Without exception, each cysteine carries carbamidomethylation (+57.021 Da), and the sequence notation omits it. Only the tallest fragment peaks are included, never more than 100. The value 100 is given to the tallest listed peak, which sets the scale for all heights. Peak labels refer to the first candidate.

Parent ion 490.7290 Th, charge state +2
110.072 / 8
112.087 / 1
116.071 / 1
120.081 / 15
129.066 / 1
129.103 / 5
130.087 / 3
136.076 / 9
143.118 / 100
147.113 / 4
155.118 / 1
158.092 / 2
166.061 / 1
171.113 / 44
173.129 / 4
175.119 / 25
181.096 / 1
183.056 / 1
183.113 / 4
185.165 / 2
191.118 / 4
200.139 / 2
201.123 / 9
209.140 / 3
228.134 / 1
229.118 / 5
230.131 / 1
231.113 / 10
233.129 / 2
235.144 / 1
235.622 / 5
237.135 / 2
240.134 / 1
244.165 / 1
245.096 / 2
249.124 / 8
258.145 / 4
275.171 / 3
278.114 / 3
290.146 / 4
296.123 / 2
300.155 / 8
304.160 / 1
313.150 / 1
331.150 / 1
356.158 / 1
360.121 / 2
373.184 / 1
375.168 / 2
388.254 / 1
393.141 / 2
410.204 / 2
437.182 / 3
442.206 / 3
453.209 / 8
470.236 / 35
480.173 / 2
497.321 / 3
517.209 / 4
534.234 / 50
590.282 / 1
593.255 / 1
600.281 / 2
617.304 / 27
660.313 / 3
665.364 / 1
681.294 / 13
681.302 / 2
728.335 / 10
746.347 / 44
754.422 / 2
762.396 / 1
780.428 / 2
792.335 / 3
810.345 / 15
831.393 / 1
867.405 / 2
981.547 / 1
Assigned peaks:
143.118 → a2
534.234 → y4
746.347 → y6-CH4SO
171.113 → b2
470.236 → y4-CH4SO
617.304 → y5-CH4SO
175.119 → y1
120.081 → imm(F)
810.345 → y6
201.123 → internal VE-CO
300.155 → b3
229.118 → internal VE
290.146 → y2
517.209 → y4-NH3
792.335 → y6-H2O
437.182 → y3
245.096 → internal PM(ox)
158.092 → y1-NH3
681.302 → y5
360.121 → internal PM(ox)D
373.184 → y3-CH4SO
112.087 → imm(R-NH3)
Peptide candidates:
- AVEFPM(ox)DR (very high, 99%)
Chemical formula: C42H65N11O14S
Bond coverage: 6 of 7
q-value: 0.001
Precursor neutral mass: 979.443 Da
Order not shown by the fragments: A1-V2

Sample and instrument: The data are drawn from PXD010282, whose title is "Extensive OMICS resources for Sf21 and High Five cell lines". Species in the dataset: Spodoptera frugiperda and Trichoplusia ni. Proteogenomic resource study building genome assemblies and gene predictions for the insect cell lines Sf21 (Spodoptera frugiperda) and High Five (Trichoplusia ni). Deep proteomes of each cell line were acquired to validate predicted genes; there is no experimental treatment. Sample conditions: strain: Sf21; material: cells; extract: tryptic peptides, high pH reversed-phase prefractionated; method: MaxQuant Andromeda peak list, HCD FTMS. Proteolysis: trypsin. Where isotope peaks gave a fragment's charge, it was converted to its singly charged m/z.